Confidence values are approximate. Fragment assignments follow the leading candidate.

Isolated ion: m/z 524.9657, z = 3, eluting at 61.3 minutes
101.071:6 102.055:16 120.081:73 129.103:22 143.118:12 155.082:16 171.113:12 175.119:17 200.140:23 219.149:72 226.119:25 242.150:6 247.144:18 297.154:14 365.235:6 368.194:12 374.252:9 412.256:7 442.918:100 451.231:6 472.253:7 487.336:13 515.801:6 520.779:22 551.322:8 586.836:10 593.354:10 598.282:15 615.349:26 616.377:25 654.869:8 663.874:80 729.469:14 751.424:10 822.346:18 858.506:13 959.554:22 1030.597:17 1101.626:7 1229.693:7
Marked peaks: immonium E 102.055 | immonium F 120.081 | internal PG 155.082 | y1 175.119 | internal AK 200.140 | a2 219.149 | internal PGA 226.119 | b2 247.144 | internal PGAA 297.154 | y6^2 365.235 | internal PGAAA 368.194 | y3 374.252 | y13^3 442.918 | b5 472.253 | y4 487.336 | y9^2 515.801 | y10^2 551.322 | y11^2 586.836 | y12^2 615.349 | y5 616.377 | y13-H2O^2 654.869 | y13^2 663.874 | y6 729.469 | y7 858.506 | y8 959.554 | y9 1030.597 | y10 1101.626 | y12 1229.693
Interpretation: FVPGAAATEIELAKR (0.99)
Mass error: +5.2 ppm
Intensity explained: 82%
Backbone bonds with an ion: 12 of 14
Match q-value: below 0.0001
Measured neutral mass: 1571.875 Da

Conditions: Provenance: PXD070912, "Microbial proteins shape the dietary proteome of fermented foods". Sample conditions: material: tempeh; extract: SDS lysate, S-Trap tryptic peptides. Cleavage enzyme: trypsin. Instrument: Orbitrap Exploris 480; fragmentation: HCD.